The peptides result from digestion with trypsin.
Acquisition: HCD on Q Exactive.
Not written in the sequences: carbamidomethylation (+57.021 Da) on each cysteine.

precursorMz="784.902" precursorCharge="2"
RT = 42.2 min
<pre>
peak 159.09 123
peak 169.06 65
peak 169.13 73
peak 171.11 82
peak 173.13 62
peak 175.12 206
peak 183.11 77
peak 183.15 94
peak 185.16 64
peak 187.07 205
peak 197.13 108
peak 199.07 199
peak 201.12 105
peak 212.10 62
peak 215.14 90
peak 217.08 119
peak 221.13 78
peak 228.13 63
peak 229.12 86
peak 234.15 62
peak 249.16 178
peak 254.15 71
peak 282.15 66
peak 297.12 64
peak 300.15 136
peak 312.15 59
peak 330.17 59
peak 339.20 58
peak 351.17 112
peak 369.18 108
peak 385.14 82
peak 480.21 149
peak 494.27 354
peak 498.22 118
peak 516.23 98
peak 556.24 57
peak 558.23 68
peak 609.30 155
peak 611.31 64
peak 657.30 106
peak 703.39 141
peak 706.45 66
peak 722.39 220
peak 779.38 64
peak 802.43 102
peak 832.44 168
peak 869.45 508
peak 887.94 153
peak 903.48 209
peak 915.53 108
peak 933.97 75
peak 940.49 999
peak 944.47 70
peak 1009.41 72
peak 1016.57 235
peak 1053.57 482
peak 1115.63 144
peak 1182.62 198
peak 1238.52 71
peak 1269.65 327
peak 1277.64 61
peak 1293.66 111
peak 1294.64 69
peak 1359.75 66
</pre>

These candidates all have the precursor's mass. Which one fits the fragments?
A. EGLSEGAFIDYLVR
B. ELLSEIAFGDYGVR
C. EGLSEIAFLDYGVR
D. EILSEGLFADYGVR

Best fit: C
Matching b and y ions: 7 for A, 4 for B, 12 for C and 4 for D.

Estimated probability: 99%
Assignments: b_2-H2O (169.06); internal GL (171.11); internal LS-CO (173.13); y_1 (175.12); internal LS-H2O (183.11); b_2 (187.07); internal SE-H2O (199.07); internal LS (201.12); internal SE (217.08); internal LD (229.12); b_3-H2O (282.15); b_3 (300.15); internal LSE-H2O (312.15); internal LSE (330.17); b_4-H2O (369.18); y_4 (494.27); b_5-H2O (498.22); b_5 (516.23); y_5 (609.30); b_6-H2O (611.31); y_6 (722.39); y_7 (869.45); y_8 (940.49); y_9 (1053.57); y_10 (1182.62); y_11 (1269.65)
Likely co-fragmented peptide: LPM(ox)FGCTDATQVLAEVEEAKK (3+), giving y_7 (832.44); y_8 (903.48); b_9 (1009.41); y_9 (1016.57); y_10 (1115.63); b_11 (1238.52)